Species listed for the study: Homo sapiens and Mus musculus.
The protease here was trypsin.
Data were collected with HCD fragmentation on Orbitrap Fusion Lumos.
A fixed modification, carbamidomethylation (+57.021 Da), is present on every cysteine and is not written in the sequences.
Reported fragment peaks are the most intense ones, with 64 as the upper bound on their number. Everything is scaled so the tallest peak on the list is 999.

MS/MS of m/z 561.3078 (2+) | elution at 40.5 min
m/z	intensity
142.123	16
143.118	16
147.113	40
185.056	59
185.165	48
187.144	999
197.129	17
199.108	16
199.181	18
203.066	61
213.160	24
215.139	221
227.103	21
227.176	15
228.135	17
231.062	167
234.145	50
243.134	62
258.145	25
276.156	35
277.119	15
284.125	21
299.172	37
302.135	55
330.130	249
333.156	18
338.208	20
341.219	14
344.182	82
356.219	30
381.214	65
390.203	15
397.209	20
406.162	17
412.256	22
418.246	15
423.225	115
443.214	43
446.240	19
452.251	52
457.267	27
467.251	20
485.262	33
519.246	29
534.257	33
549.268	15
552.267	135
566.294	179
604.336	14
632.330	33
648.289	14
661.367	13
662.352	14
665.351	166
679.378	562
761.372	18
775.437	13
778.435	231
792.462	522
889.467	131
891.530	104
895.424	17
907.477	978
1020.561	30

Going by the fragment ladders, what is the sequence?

The precursor at m/z 561.3078 with charge 2+ has a neutral mass of 1120.601 Da.

Series: y; read from: C-terminus; start: water plus a proton (19.018):
y1 147.113: +128.095 = K
y2 276.156: +129.043 = E
y3 423.225: +147.069 = F
y4 552.267: +129.042 = E
y5 665.351: +113.084 = L/I
y6 778.435: +113.084 = L/I
y7 907.477: +129.042 = E
y8 1020.561: +113.084 = L/I
From: last y ion; to: whole peptide (MH+); difference: 101.05 = T

b ions in order from the N-terminus, measured from a proton (1.007):
b2 215.139: +214.132 = tentatively L/I + T, order unknown
b3 344.182: +129.043 = E
b4 457.267: +113.085 = L/I

The peptide TIELIEFEK is the match, with a theoretical mass of 1120.602 Da. The ladders do not distinguish L from I.

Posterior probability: 99%
Fragment matches: 147.113 -> y1; 276.156 -> y2; 423.225 -> y3; 552.267 -> y4; 665.351 -> y5; 778.435 -> y6; 907.477 -> y7; 1020.561 -> y8; 215.139 -> b2; 344.182 -> b3; 457.267 -> b4; 258.145 -> y2-H2O; 534.257 -> y4-H2O; 889.467 -> y7-H2O; 197.129 -> b2-H2O; 187.144 -> a2; 199.181 -> int(LI-CO); 227.176 -> int(LI); 243.134 -> int(IE); 277.119 -> int(EF); 338.208 -> int(IEL-H2O); 356.219 -> int(IEL); 390.203 -> int(IEF); 406.162 -> int(EFE); 485.262 -> int(ELIE); 519.246 -> int(IEFE)
Another precursor seems to contribute: DDVILNAFSK, 2+, precursor 561.29. Ions: 231.062 -> b2; 234.145 -> y2; 330.130 -> b3; 381.214 -> y3; 443.214 -> b4; 452.251 -> y4; 566.294 -> y5; 679.378 -> y6; 792.462 -> y7; 891.530 -> y8